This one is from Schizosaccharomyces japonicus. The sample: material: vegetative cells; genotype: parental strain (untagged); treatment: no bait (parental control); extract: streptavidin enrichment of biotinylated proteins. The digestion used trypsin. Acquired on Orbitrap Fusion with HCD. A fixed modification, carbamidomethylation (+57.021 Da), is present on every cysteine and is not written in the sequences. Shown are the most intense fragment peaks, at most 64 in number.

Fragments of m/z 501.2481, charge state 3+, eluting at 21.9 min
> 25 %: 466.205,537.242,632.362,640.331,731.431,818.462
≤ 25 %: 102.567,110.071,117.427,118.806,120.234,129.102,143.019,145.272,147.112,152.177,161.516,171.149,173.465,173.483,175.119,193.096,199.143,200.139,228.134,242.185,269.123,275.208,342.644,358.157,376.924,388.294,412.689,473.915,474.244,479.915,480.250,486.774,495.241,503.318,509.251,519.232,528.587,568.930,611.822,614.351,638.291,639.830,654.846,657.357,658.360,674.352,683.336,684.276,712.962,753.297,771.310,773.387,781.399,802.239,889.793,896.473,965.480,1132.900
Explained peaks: 147.112: y(1) +K | 275.208: y(2) +K | 388.294: y(3) +L | 503.318: y(4) +D | 632.362: y(5) +E | 731.431: y(6) +V | 818.462: y(7) +S | 466.205: b(5) | 537.242: b(6) +A | 269.123: b(6)(2+) | 684.276: b(7) +M[Oxidation] | 342.644: b(7)(2+) | 771.310: b(8) +S | 129.102: y(1)-18 | 614.351: y(5)-18 | 474.244: y(8)-18(2+) | 519.232: b(6)-18 | 753.297: b(8)-18 | 479.915: precursor-64(3+) | 495.241: precursor-18(3+) | 242.185: internal LK | 110.071: imm. H | 480.250: precursor-64(3+) isotope
Possible identities: {"HGGVDAM[Oxidation]SVEDLKK": "confident, 99%"}
Mods: oxidation on M7
Molecular formula: C62H104N18O23S
Theoretical neutral mass: 1500.7242 Da
Backbone bonds with an ion: 9 of 13
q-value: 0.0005
From protein: Ribosomal protein (rpl1a, B6K2R5)
Protein's organism: Schizosaccharomyces japonicus
Neutral mass: 1500.722 Da
Residues the ladder does not order: H1-D5